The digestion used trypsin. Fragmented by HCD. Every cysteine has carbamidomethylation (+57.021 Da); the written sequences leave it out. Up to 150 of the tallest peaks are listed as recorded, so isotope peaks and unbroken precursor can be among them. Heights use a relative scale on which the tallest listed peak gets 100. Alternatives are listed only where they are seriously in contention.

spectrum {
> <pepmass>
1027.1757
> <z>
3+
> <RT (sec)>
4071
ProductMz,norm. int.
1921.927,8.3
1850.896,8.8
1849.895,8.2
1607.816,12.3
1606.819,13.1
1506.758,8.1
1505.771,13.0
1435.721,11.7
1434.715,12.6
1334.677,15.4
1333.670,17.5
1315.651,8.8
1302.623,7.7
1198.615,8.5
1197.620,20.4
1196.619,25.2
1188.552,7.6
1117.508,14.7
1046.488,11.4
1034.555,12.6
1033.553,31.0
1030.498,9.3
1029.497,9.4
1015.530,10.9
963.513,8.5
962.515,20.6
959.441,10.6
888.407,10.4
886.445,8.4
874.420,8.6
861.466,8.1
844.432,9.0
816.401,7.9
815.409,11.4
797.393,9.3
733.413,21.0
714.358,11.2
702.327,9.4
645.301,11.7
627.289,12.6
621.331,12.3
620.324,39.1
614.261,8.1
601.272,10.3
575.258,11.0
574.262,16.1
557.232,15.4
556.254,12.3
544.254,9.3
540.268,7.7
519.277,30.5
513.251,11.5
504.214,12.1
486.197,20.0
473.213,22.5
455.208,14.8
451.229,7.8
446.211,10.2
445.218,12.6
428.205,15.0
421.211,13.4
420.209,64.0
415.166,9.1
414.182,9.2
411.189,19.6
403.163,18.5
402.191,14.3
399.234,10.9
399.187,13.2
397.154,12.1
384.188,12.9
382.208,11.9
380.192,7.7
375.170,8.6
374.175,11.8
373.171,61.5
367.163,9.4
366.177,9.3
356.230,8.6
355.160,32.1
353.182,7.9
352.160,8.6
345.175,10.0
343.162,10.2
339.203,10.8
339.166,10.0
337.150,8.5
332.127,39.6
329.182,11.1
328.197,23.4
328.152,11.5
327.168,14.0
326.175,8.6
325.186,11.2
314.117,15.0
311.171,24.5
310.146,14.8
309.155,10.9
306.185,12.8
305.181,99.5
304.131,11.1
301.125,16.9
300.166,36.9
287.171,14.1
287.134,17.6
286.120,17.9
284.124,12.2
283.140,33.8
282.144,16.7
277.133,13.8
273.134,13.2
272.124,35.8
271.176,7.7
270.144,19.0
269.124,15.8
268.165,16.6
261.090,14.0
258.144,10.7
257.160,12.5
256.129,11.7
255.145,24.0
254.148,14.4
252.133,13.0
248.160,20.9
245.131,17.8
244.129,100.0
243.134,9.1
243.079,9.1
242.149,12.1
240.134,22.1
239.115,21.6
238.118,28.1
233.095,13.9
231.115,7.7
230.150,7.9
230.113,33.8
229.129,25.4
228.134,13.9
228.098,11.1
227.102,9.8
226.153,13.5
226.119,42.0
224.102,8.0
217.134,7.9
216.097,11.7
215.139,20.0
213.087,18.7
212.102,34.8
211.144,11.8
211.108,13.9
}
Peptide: no reliable match